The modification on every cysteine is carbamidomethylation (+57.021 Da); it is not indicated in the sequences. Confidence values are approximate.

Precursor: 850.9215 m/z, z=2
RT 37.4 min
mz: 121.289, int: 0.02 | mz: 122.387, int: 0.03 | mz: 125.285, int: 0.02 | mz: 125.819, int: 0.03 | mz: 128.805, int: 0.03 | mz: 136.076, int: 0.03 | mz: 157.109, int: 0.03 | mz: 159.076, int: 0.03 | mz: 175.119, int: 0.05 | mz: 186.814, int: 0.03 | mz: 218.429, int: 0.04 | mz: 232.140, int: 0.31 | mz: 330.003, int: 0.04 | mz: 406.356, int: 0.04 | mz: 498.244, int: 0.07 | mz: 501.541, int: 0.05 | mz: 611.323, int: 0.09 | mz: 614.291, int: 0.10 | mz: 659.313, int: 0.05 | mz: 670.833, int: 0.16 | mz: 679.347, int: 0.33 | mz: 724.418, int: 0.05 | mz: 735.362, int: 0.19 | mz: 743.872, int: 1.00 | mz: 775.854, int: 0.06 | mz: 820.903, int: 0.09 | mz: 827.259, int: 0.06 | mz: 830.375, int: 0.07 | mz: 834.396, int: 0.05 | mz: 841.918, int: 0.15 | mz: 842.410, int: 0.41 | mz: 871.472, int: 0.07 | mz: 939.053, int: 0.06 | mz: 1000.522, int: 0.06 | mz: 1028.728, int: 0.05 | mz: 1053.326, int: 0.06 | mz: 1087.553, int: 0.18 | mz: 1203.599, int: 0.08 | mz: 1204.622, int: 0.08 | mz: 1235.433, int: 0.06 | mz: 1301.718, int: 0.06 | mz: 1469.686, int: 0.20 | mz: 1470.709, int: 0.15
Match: VDENRSEFLLHEGR
Probability correct: 0.99
Calculated mass: 1699.8278 Da
Explained intensity: 75%
From protein: AT-rich interactive domain-containing protein 1B (ARID1B, Q8NFD5)
Order taken from the database: V1-D2, N4-R5
Labelled peaks: y1-H2O+ (157.109), y1+ (175.119), y2+ (232.140), y4+ (498.244), y5+ (611.323), b5+ (614.291), b11++ (670.833), y11++ (679.347), y6+ (724.418), b12++ (735.362), y12++ (743.872), b7+ (830.375), precursor-H2O++ (841.918), precursor-NH3++ (842.410), y7+ (871.472), y8+ (1000.522), y9+ (1087.553), b10+ (1203.599), b12+ (1469.686)

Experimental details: This sample is of Homo sapiens origin. The study identifies SUMO-2 target proteins whose SUMOylation changes under replication stress in human cells. U2OS cells expressing His10-SUMO-2 were treated with hydroxyurea for 0, 2 or 24 hours, with parental U2OS cells as purification control, in five biological replicates; a site-specific approach mapped SUMO-2 acceptor lysines. Sample details: strain: U2OS; treatment: hydroxyurea; time: 24 h; extract: His10-SUMO-2 conjugate purification (denaturing). Enzyme used for proteolysis: trypsin. How were the ions fragmented? By HCD.